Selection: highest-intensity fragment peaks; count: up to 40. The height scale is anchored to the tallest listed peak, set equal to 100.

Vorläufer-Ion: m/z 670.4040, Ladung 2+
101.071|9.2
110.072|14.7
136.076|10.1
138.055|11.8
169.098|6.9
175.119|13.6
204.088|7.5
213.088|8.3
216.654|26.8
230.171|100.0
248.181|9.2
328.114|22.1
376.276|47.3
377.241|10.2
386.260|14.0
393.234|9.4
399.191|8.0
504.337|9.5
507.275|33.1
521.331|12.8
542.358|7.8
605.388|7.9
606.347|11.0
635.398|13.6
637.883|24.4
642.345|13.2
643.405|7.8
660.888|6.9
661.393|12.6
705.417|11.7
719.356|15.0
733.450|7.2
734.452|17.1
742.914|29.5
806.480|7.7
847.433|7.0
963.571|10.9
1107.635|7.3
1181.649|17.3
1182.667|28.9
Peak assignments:
376.276  y1
635.398  y4
734.452  y5
963.571  y8
377.241  b1
606.347  b4
705.417  b5
661.393  precursor-H2O(2+)
230.171  intact tag
Peptide candidates:
1. (tmt)-FGTAVTSAK(tmt) - very strong, 98%
Calculated mass: 1338.7913 Da | Matched intensity: 36% | Backbone bonds with an ion: 4 of 8 | Neutral mass: 1338.793 Da | Termini: one end was not made by the enzyme | Order not fixed by the main ion series: G2-A4, T6-A8

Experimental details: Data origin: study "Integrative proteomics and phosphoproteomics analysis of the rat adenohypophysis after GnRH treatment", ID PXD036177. The analysed material came from Rattus norvegicus. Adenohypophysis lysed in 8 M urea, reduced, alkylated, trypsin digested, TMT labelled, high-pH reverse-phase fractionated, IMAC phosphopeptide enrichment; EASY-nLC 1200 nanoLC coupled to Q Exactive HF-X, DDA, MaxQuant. Digestion was done with trypsin. Fragmentation by HCD.